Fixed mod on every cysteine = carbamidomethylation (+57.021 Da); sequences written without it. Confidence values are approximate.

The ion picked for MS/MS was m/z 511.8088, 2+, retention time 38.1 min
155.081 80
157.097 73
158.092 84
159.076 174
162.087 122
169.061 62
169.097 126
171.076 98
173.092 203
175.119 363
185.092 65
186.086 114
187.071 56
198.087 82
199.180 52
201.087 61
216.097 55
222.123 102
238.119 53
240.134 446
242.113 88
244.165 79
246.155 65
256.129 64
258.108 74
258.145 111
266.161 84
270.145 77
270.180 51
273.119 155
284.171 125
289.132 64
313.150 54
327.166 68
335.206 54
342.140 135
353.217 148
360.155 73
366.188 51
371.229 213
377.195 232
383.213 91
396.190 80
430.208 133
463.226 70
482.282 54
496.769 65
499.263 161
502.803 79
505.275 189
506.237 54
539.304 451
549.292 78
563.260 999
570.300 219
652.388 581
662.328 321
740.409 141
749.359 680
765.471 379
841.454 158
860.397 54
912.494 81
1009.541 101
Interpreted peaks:
175.12 → y(1) +R
246.16 → y(2) +A
383.21 → y(3) +H
482.28 → y(4) +V
539.30 → y(5) +G
652.39 → y(6) +L
765.47 → y(7) +I
258.15 → b(2) +EK
371.23 → b(3) +I
158.09 → y(1)-NH3
366.19 → y(3)-NH3
240.13 → b(2)-H2O
353.22 → b(3)-H2O
502.80 → precursor-H2O^2+
270.18 → internal-LGV
Call: EKILGVHAR
Certainty: very strong, 99%
Runners-up: nothing close
Elemental formula: C45H79N15O12
Theoretical neutral mass: 1021.6033 Da
Precursor error: -0.2 ppm
Matched intensity: 32%
Bond coverage: 7 of 8
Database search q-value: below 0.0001
From protein: ATP-dependent zinc metalloprotease FtsH (ftsH, Q5LNU8)
Apparently also in the isolation window: SGQSVGEAMR, 2+, precursor 511.24. Ions: b(3) 273.12, y(3) 377.20, y(4) 506.24, y(5) 563.26, y(6) 662.33, y(7) 749.36

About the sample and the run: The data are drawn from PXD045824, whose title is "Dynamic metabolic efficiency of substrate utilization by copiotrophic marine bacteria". The study's record names Alteromonas macleodii and Ruegeria pomeroyi DSS-3. Conditions of this sample: strain: DSS-3; material: cells; medium: acetate. Digest: trypsin. The mass spectrometer used for acquisition was Orbitrap Fusion.